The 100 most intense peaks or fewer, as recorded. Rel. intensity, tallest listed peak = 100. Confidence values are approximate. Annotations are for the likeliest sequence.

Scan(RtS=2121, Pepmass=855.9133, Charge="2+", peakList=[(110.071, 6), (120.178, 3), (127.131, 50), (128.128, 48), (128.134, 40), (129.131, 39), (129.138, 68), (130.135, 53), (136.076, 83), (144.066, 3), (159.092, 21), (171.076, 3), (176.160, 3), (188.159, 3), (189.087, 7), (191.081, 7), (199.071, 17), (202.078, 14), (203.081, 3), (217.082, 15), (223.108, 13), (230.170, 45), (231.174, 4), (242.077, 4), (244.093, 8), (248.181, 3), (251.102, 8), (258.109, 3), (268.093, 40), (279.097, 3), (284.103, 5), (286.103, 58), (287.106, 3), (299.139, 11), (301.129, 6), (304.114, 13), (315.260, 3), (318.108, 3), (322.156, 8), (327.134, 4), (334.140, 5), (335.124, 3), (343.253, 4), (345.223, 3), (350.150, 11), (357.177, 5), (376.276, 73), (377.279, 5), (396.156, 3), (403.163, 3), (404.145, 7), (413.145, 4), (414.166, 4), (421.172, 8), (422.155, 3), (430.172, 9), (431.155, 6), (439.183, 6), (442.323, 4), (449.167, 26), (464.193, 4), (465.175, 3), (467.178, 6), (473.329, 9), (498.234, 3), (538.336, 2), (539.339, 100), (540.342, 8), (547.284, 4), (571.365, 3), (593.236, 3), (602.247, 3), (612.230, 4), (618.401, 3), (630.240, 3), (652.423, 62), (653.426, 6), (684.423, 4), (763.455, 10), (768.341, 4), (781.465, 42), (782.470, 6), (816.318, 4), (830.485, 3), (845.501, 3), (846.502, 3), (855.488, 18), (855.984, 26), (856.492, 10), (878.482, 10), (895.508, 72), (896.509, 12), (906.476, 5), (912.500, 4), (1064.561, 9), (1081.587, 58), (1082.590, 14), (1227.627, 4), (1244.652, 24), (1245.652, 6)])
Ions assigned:
  376.276 y1+
  539.339 y2+
  652.423 y3+
  781.465 y4+
  895.508 y5+
  1081.587 y6+
  1244.652 y7+
  217.082 b2+
  304.114 b3+
  467.178 b4+
  630.240 b5+
  816.318 b6+
  763.455 y4-H2O+
  878.482 y5-NH3+
  1064.561 y6-NH3+
  1227.627 y7-NH3+
  199.071 b2-H2O+
  286.103 b3-H2O+
  449.167 b4-H2O+
  612.230 b5-H2O+
  189.087 a2+
  439.183 a4+
  602.247 a5+
  223.108 internal-SY-CO
  244.093 internal-NE
  251.102 internal-SY
  299.139 internal-YY-CO
  301.129 internal-WN
  322.156 internal-YW-CO
  327.134 internal-YY
  350.150 internal-YW
  357.177 internal-NEL
  396.156 internal-SYY-H2O
  414.166 internal-SYY
  430.172 internal-WNE
  464.193 internal-YWN
  593.236 internal-YWNE
  136.076 Imm-Y
  159.092 Imm-W
  230.170 intact tag
  127.131 reporter
  128.128 reporter
  128.134 reporter
  129.131 reporter
  129.138 reporter
  130.135 reporter
  231.174 intact tag isotope
  287.106 b3-H2O+ isotope
  377.279 y1+ isotope
  540.342 y2+ isotope
  653.426 y3+ isotope
  782.470 y4+ isotope
  896.509 y5+ isotope
  1082.590 y6+ isotope
  1245.652 y7+ isotope
Suggested sequence: DTSYYWNELYK[TMT6plex]
Assignment confidence: firm
PTMs: a TMT 6/10/11-plex tag on K11
Elemental formula: C78[13C]4H112N15[15N]O24
Calculated mass: 1709.8140 Da
Mass error: -1.1 ppm
Intensity explained: 83%
Backbone bonds with an ion: 9 of 10
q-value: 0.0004
Stretches of unproven order: D1-T2

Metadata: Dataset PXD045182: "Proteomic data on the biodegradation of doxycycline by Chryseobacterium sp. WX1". The sample under study is from Chryseobacterium sp. P567. Recorded for this sample: strain: WX1; material: cells; time: 24 h; medium: doxycycline degradation medium. Protease for the digest: trypsin. MS2 spectra: HCD, acquired on Orbitrap Exploris 480.